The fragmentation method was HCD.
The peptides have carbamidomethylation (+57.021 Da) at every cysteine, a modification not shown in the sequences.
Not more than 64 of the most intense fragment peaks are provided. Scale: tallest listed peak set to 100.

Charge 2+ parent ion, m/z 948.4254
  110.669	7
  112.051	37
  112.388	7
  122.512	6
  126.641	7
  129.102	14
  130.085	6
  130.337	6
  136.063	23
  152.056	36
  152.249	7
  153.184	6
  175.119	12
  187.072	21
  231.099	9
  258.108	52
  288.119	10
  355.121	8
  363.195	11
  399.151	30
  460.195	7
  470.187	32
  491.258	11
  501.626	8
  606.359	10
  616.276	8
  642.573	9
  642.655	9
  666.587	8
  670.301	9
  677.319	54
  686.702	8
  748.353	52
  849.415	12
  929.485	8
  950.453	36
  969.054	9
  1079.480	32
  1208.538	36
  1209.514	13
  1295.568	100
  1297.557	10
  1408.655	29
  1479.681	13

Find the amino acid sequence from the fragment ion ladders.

Taking the precursor at m/z 948.4254 with its charge of 2+, we get a neutral mass of 1894.836 Da.

Start at 19.018 (water plus a proton) and follow the y series from the C-terminus:
y1 175.119: +156.101 = R
y3 363.195: +188.076 = perhaps G + M, or S + T (order unknown)
y4 491.258: +128.063 = Q
y 677.319: +186.061 = perhaps W, or A + D, or E + G (order unknown)
y 748.353: +71.034 = A
y 849.415: +101.062 = T
y 950.453: +101.038 = T
y 1079.480: +129.027 = E
y 1208.538: +129.058 = E
y 1295.568: +87.030 = S
y 1408.655: +113.087 = L/I
y 1479.681: +71.026 = A
Last y ion to whole peptide (MH+): 416.16 = an unread stretch

b ladder as read from the N-terminus, with a proton (1.007) as the base:
b2 231.099: +230.092 = perhaps E + T, or M + V (order unknown)
b3 288.119: +57.020 = G

Between the cleavages of b 288.119 and y 1479.681, by the precursor mass: 129.05 = E

From these steps alone: [gap 230.092]GEALSEETTA[gap 186.061]Q[gap 188.076]R. L is written for L/I.

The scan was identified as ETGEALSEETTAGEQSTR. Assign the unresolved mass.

230.092 Da is ET, whose residues add up to 230.090.
186.061 Da is GE, whose residues add up to 186.064.
188.076 Da is ST, whose residues add up to 188.080.
Peptide mass: 1894.839 Da (calculated).

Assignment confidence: 0.99
What each peak is: [(175.119, "y_1 +R"), (363.195, "y_3 +ST"), (491.258, "y_4 +Q"), (677.319, "y_6 +GE"), (748.353, "y_7 +A"), (849.415, "y_8 +T"), (950.453, "y_9 +T"), (1079.480, "y_10 +E"), (1208.538, "y_11 +E"), (1295.568, "y_12 +S"), (1408.655, "y_13 +L"), (1479.681, "y_14 +A"), (231.099, "b_2 +ET"), (288.119, "b_3 +G"), (399.151, "b_4-H2O"), (470.187, "b_5-H2O"), (670.301, "b_7-H2O"), (187.072, "int(GE)"), (258.108, "int(EQ)")]